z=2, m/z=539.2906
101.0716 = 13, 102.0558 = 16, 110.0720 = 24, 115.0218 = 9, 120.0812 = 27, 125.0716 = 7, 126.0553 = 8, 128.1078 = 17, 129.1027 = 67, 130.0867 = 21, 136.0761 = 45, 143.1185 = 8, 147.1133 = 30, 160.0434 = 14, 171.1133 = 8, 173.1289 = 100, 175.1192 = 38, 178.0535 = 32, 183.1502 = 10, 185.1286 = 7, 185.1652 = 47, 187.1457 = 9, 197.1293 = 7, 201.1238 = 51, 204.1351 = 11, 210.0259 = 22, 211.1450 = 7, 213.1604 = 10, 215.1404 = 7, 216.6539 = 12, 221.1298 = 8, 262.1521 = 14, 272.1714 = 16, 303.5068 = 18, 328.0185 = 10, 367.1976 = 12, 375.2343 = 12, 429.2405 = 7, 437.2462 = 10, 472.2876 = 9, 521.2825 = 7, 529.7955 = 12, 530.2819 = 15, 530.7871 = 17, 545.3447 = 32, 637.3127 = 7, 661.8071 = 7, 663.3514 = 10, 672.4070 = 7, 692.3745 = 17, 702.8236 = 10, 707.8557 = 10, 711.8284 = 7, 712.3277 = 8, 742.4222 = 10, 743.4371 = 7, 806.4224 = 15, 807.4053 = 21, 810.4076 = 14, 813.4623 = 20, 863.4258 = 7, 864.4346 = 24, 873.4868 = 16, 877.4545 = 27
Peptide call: SLANM[+15.9949]GLLSR
Chance of being right: 0.99
Mods: oxidation on M5; Mass error: +1.7 ppm; Share of listed intensity explained: 33%; Bond coverage: 7 of 9; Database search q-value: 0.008; Stretches of unproven order: S1-L2, G6-L7
Fragment ions:
101.0716 = 13 none, 102.0558 = 16 none, 110.0720 = 24 none, 115.0218 = 9 none, 120.0812 = 27 none, 125.0716 = 7 none, 126.0553 = 8 none, 128.1078 = 17 none, 129.1027 = 67 none, 130.0867 = 21 none, 136.0761 = 45 none, 143.1185 = 8 none, 147.1133 = 30 none, 160.0434 = 14 none, 171.1133 = 8 none, 173.1289 = 100 a2, 175.1192 = 38 y1, 178.0535 = 32 none, 183.1502 = 10 none, 185.1286 = 7 none, 185.1652 = 47 none, 187.1457 = 9 none, 197.1293 = 7 none, 201.1238 = 51 b2, 204.1351 = 11 none, 210.0259 = 22 none, 211.1450 = 7 none, 213.1604 = 10 none, 215.1404 = 7 none, 216.6539 = 12 none, 221.1298 = 8 none, 262.1521 = 14 y2, 272.1714 = 16 none, 303.5068 = 18 none, 328.0185 = 10 none, 367.1976 = 12 none, 375.2343 = 12 y3, 429.2405 = 7 none, 437.2462 = 10 none, 472.2876 = 9 none, 521.2825 = 7 none, 529.7955 = 12 none, 530.2819 = 15 precursor-H2O++, 530.7871 = 17 precursor-H2O++ 13C, 545.3447 = 32 y5, 637.3127 = 7 none, 661.8071 = 7 none, 663.3514 = 10 none, 672.4070 = 7 none, 692.3745 = 17 y6, 702.8236 = 10 none, 707.8557 = 10 none, 711.8284 = 7 none, 712.3277 = 8 none, 742.4222 = 10 y7-CH4SO, 743.4371 = 7 none, 806.4224 = 15 y7, 807.4053 = 21 none, 810.4076 = 14 none, 813.4623 = 20 y8-CH4SO, 863.4258 = 7 none, 864.4346 = 24 none, 873.4868 = 16 none, 877.4545 = 27 y8

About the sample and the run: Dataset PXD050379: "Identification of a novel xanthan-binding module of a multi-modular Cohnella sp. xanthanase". Sample organism: Cohnella sp. Sample conditions: strain: 56 VKM B-36720; genome: JAZDQE000000000; material: culture supernatant (secretome); extract: in-gel tryptic digest. Digestion of the proteins employed trypsin. The instrument in this experiment was Q Exactive HF; ions were fragmented by HCD.